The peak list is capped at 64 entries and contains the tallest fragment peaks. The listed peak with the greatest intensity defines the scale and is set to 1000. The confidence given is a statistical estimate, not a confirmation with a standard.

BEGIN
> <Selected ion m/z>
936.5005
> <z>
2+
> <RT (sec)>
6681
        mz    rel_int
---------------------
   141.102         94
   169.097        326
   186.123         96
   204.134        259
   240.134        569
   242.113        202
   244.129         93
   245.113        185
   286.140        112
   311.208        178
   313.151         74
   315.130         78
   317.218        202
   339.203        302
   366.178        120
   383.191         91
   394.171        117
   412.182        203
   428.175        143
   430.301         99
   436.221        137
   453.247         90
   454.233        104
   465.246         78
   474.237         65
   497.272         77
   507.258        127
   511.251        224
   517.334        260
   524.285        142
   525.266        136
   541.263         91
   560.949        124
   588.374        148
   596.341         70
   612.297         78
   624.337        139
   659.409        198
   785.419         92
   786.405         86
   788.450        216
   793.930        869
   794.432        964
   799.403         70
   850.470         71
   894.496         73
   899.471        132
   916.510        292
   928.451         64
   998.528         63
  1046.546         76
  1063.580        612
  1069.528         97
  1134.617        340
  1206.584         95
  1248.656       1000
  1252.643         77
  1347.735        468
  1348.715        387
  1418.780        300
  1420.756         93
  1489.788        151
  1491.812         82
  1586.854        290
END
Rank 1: GDIPAAVNAFQEAASLLGK - secure
Modifications: none
Molecular formula: C83H134N22O27
Calculated mass: 1870.9789 Da
Precursor error: +4.0 ppm
Measured neutral mass: 1870.986 Da
Residues the ladder does not order: G1-D2, G18-K19
Fragment ions: 1248.656 [y12]; 794.432 [y16^2 13C]; 793.930 [y16^2]; 1063.580 [y10]; 240.134 [PAA internal]; 1347.735 [y13]; 1134.617 [y11]; 169.097 [PA internal]; 339.203 [PAAV internal]; 916.510 [y9]; 1586.854 [y16]; 517.334 [y5]; 204.134 [y2]; 788.450 [y8]; 317.218 [y3]; 659.409 [y7]; 1489.788 [y15]; 588.374 [y6]; 524.285 [PAAVNA internal]; 624.337 [b7]; 436.221 [b5-H2O]; 525.266 [b6]; 507.258 [b6-H2O]; 286.140 [b3]; 454.233 [b5]; 430.301 [y4]; 186.123 [y2-H2O]; 141.102 [PA-CO internal]; 785.419 [y16-NH3^2]; 383.191 [b4]; 453.247 [PAAVN internal]; 497.272 [a6]; 1046.546 [y10-NH3]; 850.470 [y17^2]; 596.341 [a7]

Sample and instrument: The sample material stems from Homo sapiens. Sample conditions: strain: NB4; material: cells; medium: RPMI-1640; method: label-free nanoLC-MS/MS, Q Exactive, Top10 HCD. MS/MS fragmentation: HCD.